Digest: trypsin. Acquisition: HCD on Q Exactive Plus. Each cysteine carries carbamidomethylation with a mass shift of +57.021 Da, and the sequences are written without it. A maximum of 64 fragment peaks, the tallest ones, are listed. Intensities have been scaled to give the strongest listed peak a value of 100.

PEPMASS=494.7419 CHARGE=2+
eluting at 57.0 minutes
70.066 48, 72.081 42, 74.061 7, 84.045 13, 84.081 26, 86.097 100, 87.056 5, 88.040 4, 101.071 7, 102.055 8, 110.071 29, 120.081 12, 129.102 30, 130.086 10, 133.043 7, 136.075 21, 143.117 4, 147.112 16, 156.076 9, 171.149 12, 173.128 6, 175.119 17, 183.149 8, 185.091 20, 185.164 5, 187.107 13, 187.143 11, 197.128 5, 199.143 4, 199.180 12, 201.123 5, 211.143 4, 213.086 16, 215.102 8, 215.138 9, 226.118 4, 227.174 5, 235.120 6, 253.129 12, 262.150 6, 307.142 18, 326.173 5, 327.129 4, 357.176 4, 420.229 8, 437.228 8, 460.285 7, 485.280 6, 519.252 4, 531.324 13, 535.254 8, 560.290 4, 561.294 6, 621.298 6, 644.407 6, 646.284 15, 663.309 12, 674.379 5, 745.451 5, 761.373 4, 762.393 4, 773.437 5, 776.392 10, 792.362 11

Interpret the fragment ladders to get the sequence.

A precursor at m/z 494.7419 with charge 2+ means a neutral mass of 987.469 Da.

Take water plus a proton (19.018) as the start and read the y series from the C-terminus:
y1 147.112: +128.094 = K
y2 307.142: +160.030 = C(+57.02)
y3 420.229: +113.087 = L/I
y4 535.254: +115.025 = D
y5 663.309: +128.055 = Q
y6 776.392: +113.083 = L/I
From the end of the y ladder to the whole peptide (MH+): 212.08 = a gap that fits D + P (order open)

b fragments, read from the N-terminus, starting with one proton (1.007):
b2 213.086: +212.079 = a gap that fits D + P (order open)
b3 326.173: +113.087 = L/I

From these steps alone: <gap 212.079>LQDLCK. I and L are not distinguished.

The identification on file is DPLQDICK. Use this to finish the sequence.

Gap 212.079 -> DP (212.080)
Peptide mass: 987.470 Da (calculated).

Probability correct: 99%
Assignments:
- 147.112: y1
- 307.142: y2
- 420.229: y3
- 535.254: y4
- 663.309: y5
- 776.392: y6
- 437.228: y7 2+
- 213.086: b2
- 326.173: b3
- 129.102: y1-H2O
- 130.086: y1-NH3
- 646.284: y5-NH3
- 88.040: a1
- 185.091: a2
- 357.176: internal LQD
- 70.066: imm P
- 84.045: imm Q-NH3
- 84.081: imm K-NH3
- 86.097: imm L/I
- 101.071: imm Q
- 133.043: imm C(cam)